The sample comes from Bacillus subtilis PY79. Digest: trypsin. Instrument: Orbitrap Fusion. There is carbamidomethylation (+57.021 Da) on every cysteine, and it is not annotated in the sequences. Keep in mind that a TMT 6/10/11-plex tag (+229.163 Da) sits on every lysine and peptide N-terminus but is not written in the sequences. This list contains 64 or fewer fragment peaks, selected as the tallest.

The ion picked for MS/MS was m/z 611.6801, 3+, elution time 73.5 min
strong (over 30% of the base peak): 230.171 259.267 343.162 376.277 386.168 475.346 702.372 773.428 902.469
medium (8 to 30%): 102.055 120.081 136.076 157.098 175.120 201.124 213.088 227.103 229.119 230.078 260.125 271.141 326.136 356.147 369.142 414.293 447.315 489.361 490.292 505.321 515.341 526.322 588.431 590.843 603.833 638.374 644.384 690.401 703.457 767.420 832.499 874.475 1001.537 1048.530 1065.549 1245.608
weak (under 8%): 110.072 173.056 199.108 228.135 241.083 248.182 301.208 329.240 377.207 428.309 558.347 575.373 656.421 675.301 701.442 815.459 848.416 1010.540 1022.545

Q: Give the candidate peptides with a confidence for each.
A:
#1 ALTEEEVEN[Deamidated]IVK (0.99)

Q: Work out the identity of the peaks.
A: 102.055 -> immonium E, 230.171 -> whole tag, 301.208 -> b1, 376.277 -> y1, 414.293 -> b2, 475.346 -> y2, 515.341 -> b3, 588.431 -> y3, 644.384 -> b4, 703.457 -> y4, 773.428 -> b5, 832.499 -> y5, 874.475 -> a6, 902.469 -> b6, 1001.537 -> b7, 1245.608 -> b9

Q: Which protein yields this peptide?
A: Probable NADH-dependent flavin oxidoreductase YqiG (yqiG, P54524), residues 138 to 149.

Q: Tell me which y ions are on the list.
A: y1, y2, y3, y4 and y5.

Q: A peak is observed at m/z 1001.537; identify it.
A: m/z 1001.537, ion b7, the first 7 residues (ALTEEEV), charge 1+.

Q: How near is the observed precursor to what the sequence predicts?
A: m/z (calc) = 611.6801; error = 0.0 ppm.